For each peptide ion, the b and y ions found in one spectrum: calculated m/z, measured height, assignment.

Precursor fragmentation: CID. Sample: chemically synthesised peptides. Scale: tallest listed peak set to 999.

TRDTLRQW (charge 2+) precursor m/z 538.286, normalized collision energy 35
	205.097 = 646 y1
	258.156 = 235 b2
	294.161 = 118 b5++
	301.674 = 59 y4++
	333.156 = 176 y2
	372.212 = 646 b6++
	373.183 = 588 b3
	409.711 = 176 y6++
	436.241 = 999 b7++
	474.231 = 294 b4
	487.762 = 235 y7++
	489.257 = 353 y3
	587.315 = 294 b5
	602.341 = 118 y4
	703.389 = 705 y5
	743.416 = 294 b6
	818.416 = 646 y6
	871.474 = 588 b7

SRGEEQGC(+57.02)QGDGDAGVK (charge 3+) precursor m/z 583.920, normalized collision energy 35
	244.140 = 30 b2
	246.181 = 10 y2
	301.162 = 10 b3
	303.203 = 40 y3
	344.156 = 50 b6++
	372.667 = 100 b7++
	374.240 = 110 y4
	423.701 = 150 y9++
	430.204 = 80 b4
	452.683 = 320 b8++
	489.267 = 40 y5
	503.717 = 200 y10++
	516.712 = 430 b9++
	532.227 = 220 y11++
	545.223 = 180 b10++
	546.288 = 260 y6
	559.247 = 140 b5
	596.257 = 40 y12++
	602.736 = 110 b11++
	631.247 = 10 b12++
	661.315 = 260 y7
	687.306 = 290 b6
	688.760 = 180 b13++
	718.337 = 999 y8
	724.279 = 50 b14++
	725.299 = 20 y14++
	744.327 = 210 b7
	752.789 = 30 b15++
	753.810 = 60 y15++
	802.324 = 260 b16++
	846.395 = 350 y9
	904.358 = 140 b8
	1006.426 = 30 y10
	1063.447 = 40 y11

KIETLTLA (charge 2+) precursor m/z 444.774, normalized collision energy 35
	203.139 = 289 y2
	242.186 = 53 b2
	304.187 = 289 y3
	343.708 = 53 b6++
	371.229 = 263 b3
	400.250 = 710 b7++
	417.271 = 79 y4
	472.277 = 79 b4
	518.318 = 237 y5
	585.361 = 579 b5
	647.361 = 53 y6
	686.408 = 999 b6
	799.492 = 894 b7

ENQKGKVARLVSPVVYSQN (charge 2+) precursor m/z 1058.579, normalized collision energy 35
	511.215 = 156 y4
	610.283 = 94 y5
	655.881 = 31 b12++
	685.363 = 31 b6
	753.941 = 125 b14++
	780.449 = 31 y14++
	784.431 = 31 b7
	803.475 = 437 b15++
	806.404 = 375 y7
	855.468 = 62 b8
	873.007 = 94 y16++
	885.007 = 687 b16++
	893.436 = 406 y8
	928.523 = 343 b17++
	937.036 = 125 y17++
	992.505 = 656 y9
	994.058 = 156 y18++
	1011.569 = 125 b9
	1124.653 = 125 b10
	1223.722 = 999 b11
	1261.690 = 94 y11
	1310.754 = 250 b12
	1332.727 = 250 y12
	1431.795 = 125 y13
	1506.875 = 250 b14
	1559.890 = 62 y14
	1605.943 = 343 b15
	1616.912 = 219 y15
	1769.007 = 62 b16

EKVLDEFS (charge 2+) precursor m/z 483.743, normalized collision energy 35
	253.118 = 999 y2
	258.145 = 62 b2
	357.213 = 125 b3
	382.161 = 437 y3
	419.221 = 62 y7++
	431.221 = 812 b7++
	470.297 = 874 b4
	497.188 = 812 y4
	585.324 = 187 b5
	610.272 = 375 y5
	709.340 = 562 y6
	714.367 = 312 b6
	861.435 = 687 b7

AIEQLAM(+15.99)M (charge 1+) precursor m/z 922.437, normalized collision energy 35
	297.094 = 50 y2
	314.171 = 20 b3
	368.131 = 40 y3
	442.230 = 100 b4
	481.215 = 140 y4
	555.314 = 400 b5
	609.273 = 320 y5
	626.351 = 639 b6
	738.316 = 200 y6
	773.386 = 999 b7

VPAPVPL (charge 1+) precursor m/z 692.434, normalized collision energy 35
	197.128 = 20 b2
	229.155 = 500 y2
	268.166 = 80 b3
	328.223 = 20 y3
	365.218 = 300 b4
	425.276 = 310 y4
	464.287 = 999 b5
	496.313 = 110 y5
	561.340 = 60 b6
	593.366 = 170 y6

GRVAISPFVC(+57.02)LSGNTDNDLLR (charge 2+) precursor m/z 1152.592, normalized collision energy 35
	384.235 = 54 b4
	401.287 = 451 y3
	497.319 = 54 b5
	516.314 = 32 y4
	584.352 = 75 b6
	630.357 = 999 y5
	644.348 = 11 b12++
	681.404 = 43 b7
	689.325 = 21 y12++
	729.880 = 11 b14++
	738.859 = 11 y13++
	745.384 = 140 y6
	812.393 = 21 y14++
	828.473 = 75 b8
	837.917 = 32 b16++
	846.432 = 64 y7
	860.920 = 21 y15++
	904.436 = 21 y16++
	927.541 = 107 b9
	952.452 = 11 b18++
	960.474 = 54 y8
	996.496 = 54 y18++
	1017.496 = 107 y9
	1046.031 = 64 y19++
	1087.572 = 140 b10
	1104.528 = 161 y10
	1124.081 = 43 y20++
	1200.656 = 107 b11
	1217.612 = 75 y11
	1287.688 = 43 b12
	1344.709 = 54 b13
	1377.643 = 172 y12
	1458.752 = 32 b14
	1476.711 = 64 y13
	1559.800 = 32 b15
	1623.780 = 21 y14
	1674.827 = 956 b16
	1720.832 = 140 y15
	1788.870 = 32 b17
	1807.864 = 129 y16
	1903.897 = 301 b18
	1920.948 = 32 y17
	1991.985 = 21 y18

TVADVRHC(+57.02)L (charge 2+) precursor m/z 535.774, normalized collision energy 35
	201.123 = 230 b2
	272.160 = 30 b3
	292.133 = 130 y2
	293.150 = 30 y4++
	342.684 = 190 y5++
	387.187 = 100 b4
	390.212 = 20 b7++
	400.198 = 70 y6++
	429.191 = 70 y3
	435.716 = 999 y7++
	470.227 = 480 b8++
	485.250 = 100 y8++
	486.256 = 60 b5
	585.293 = 150 y4
	642.357 = 100 b6
	684.361 = 370 y5
	779.416 = 220 b7
	799.388 = 210 y6
	870.425 = 729 y7

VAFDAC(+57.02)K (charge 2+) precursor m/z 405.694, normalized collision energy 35
	171.113 = 280 b2
	318.181 = 30 b3
	320.642 = 70 y5++
	378.181 = 40 y3
	433.208 = 20 b4
	493.208 = 90 y4
	640.276 = 999 y5
	664.276 = 10 b6
	711.313 = 130 y6

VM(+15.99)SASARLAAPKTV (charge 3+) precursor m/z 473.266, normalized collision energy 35
	219.134 = 70 y2
	247.111 = 150 b2
	334.143 = 30 b3
	360.179 = 20 b7++
	405.180 = 40 b4
	416.721 = 40 b8++
	428.274 = 260 y8++
	444.282 = 70 y4
	452.239 = 350 b9++
	463.793 = 140 y9++
	487.758 = 30 b10++
	507.309 = 90 y10++
	515.319 = 30 y5
	536.284 = 40 b11++
	542.827 = 80 y11++
	563.249 = 80 b6
	586.356 = 999 y6
	600.332 = 170 b12++
	650.856 = 130 b13++
	659.861 = 200 y13++
	699.440 = 10 y7
	903.472 = 40 b9
	974.509 = 100 b10

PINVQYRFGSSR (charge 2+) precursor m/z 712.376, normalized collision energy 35
	211.144 = 91 b2
	262.151 = 91 y2
	325.187 = 545 b3
	355.191 = 182 y6++
	406.204 = 272 y4
	424.255 = 272 b4
	436.243 = 182 b7++
	500.752 = 91 y8++
	538.288 = 272 b9++
	550.286 = 272 y9++
	552.314 = 272 b5
	553.273 = 908 y5
	581.804 = 999 b10++
	607.307 = 454 y10++
	625.320 = 272 b11++
	663.849 = 363 y11++
	871.478 = 454 b7
	872.437 = 363 y7
	1000.496 = 182 y8
	1162.600 = 182 b10
	1213.607 = 91 y10
	1249.632 = 454 b11

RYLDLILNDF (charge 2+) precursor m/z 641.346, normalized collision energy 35
	281.113 = 130 y2
	387.729 = 20 b6++
	395.156 = 150 y3
	433.256 = 50 b3
	444.271 = 60 b7++
	501.293 = 30 b8++
	508.240 = 470 y4
	548.283 = 50 b4
	558.806 = 260 b9++
	621.324 = 120 y5
	661.367 = 200 b5
	734.408 = 20 y6
	774.451 = 999 b6
	849.435 = 20 y7
	887.535 = 470 b7
	1001.578 = 220 b8
	1116.605 = 80 b9